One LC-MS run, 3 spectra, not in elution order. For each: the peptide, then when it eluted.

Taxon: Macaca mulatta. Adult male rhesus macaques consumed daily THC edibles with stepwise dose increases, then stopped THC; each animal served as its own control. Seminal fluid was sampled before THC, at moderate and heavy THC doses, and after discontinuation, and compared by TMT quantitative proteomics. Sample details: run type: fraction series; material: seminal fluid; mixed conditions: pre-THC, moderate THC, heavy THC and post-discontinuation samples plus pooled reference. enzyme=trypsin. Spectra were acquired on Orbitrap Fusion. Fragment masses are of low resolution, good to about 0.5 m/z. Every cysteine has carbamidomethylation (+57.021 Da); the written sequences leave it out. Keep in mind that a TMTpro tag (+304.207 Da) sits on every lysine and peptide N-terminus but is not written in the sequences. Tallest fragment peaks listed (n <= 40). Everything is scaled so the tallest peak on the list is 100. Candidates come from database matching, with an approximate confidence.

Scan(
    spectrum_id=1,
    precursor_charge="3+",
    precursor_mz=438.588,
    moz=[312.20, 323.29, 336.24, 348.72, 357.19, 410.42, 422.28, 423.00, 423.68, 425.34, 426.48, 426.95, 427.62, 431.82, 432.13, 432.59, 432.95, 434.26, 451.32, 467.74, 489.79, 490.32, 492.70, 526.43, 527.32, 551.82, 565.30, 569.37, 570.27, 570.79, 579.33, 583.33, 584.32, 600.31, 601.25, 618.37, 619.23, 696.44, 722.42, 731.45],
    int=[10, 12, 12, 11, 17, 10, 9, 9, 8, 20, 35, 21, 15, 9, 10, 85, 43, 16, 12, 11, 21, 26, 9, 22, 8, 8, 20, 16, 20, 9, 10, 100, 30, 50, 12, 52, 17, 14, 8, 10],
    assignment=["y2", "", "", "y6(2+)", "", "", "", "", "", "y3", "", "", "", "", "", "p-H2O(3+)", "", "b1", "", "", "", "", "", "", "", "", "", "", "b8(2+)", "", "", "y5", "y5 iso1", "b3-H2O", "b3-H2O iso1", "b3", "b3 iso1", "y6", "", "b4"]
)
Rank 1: EPSLGTLHR 99%
Retention time: 45.8 min

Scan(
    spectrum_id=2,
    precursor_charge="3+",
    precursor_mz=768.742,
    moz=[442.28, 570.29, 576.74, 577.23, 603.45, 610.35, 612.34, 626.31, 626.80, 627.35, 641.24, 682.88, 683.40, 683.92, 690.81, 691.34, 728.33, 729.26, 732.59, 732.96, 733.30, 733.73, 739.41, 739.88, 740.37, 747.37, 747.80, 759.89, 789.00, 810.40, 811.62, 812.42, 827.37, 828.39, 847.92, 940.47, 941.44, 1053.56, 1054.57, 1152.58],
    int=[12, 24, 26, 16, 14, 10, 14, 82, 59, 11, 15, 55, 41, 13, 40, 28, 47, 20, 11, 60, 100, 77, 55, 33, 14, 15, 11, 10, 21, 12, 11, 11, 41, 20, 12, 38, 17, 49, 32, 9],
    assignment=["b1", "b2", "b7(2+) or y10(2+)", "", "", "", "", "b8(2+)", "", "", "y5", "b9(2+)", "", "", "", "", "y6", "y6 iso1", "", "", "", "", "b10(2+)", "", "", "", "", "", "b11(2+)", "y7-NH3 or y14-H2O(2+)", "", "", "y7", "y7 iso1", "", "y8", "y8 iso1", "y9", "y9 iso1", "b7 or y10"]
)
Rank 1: HQPDQQNVLLVSFDGFR 99%
Retention time: 89.4 min

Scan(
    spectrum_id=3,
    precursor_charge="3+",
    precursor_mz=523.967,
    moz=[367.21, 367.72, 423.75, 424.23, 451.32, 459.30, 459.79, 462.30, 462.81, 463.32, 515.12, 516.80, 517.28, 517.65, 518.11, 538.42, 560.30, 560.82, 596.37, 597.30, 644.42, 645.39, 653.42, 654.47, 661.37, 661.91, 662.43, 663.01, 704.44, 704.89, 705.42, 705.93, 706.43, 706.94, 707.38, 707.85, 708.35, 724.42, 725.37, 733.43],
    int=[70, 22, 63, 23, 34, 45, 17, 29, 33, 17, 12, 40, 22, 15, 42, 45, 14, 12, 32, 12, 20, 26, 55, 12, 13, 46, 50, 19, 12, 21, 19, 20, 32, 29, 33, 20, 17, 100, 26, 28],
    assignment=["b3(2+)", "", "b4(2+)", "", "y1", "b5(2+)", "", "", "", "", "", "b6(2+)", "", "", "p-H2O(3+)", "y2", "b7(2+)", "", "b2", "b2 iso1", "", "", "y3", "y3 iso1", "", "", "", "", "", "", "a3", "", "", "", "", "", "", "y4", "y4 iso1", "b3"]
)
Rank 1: YQHLADSK 99%
Retention time: 45.8 min